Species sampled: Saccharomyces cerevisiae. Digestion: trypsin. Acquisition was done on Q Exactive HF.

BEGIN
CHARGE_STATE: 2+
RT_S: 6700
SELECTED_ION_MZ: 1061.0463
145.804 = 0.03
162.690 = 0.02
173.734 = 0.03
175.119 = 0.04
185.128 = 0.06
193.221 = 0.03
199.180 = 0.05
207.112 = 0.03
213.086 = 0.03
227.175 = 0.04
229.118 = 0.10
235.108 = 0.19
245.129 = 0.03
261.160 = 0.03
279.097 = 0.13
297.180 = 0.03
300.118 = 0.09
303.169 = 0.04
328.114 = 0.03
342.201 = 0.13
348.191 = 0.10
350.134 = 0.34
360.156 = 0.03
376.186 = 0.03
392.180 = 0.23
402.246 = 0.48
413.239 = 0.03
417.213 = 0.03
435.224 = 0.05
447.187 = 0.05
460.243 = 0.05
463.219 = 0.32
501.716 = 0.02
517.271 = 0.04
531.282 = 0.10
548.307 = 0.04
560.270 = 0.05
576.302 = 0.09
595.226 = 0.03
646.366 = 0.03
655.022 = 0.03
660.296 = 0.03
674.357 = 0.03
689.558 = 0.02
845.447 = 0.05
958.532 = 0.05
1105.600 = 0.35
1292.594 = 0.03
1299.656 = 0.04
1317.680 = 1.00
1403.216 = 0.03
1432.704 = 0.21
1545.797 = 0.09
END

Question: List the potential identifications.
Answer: LDYALIDPDFLQTVDAGVR (confident, 99%)

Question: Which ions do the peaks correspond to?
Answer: 175.119 [y1]; 402.246 [y4]; 517.271 [y5]; 845.447 [y8]; 958.532 [y9]; 1105.600 [y10]; 1317.680 [y12]; 1432.704 [y13]; 1545.797 [y14]; 229.118 [b2]; 392.180 [b3]; 463.219 [b4]; 576.302 [b5]; 435.224 [a4]; 548.307 [a5]; 185.128 [int. AL]; 199.180 [int. LI-CO]; 207.112 [int. YA-CO]; 213.086 [int. DP]; 227.175 [int. LI]; 235.108 [int. YA]; 261.160 [int. FL]; 279.097 [int. DY]; 328.114 [int. DPD]; 342.201 [int. LID]; 348.191 [int. YAL]; 350.134 [int. DYA]; 360.156 [int. PDF]; 376.186 [int. DFL]; 413.239 [int. ALID]